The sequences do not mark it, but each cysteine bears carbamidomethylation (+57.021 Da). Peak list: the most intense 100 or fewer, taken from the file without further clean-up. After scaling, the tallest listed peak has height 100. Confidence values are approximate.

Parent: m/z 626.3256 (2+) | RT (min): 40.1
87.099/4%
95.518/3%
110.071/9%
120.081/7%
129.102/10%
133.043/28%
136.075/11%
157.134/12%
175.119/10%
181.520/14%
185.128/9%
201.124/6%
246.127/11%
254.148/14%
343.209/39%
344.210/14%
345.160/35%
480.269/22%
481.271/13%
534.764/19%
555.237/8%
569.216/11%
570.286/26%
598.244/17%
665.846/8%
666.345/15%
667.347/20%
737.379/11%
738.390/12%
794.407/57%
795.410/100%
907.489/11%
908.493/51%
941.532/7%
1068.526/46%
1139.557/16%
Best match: IACIGAWHPAR (secure, 99%)
Chemical formula: C56H86N18O13S | Calculated monoisotopic mass: 1250.6342 Da | Precursor error: +1.9 ppm | Share of listed intensity explained: 40% | Backbone bonds with an ion: 8 of 10 | Organism: Toxoplasma gondii | Measured neutral mass: 1250.637 Da | Stretches of unproven order: I1-A2, P9-A10
Peaks accounted for:
y1: 175.119
y3: 343.209
y4: 480.269
y5: 666.345
y6: 737.379
y7: 794.407
y8: 907.489
b2: 185.128
b3: 345.160
a2: 157.134
Imm-H: 110.071
Imm-C(cam): 133.043
y3 M+1: 344.210
y4 M+1: 481.271

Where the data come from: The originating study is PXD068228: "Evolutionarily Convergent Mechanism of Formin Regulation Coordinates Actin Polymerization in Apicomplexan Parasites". This one is from Toxoplasma gondii ME49. The sample: strain: ME49; extract: in-gel tryptic digest. The sample was digested using trypsin. Source instrument: Orbitrap Eclipse.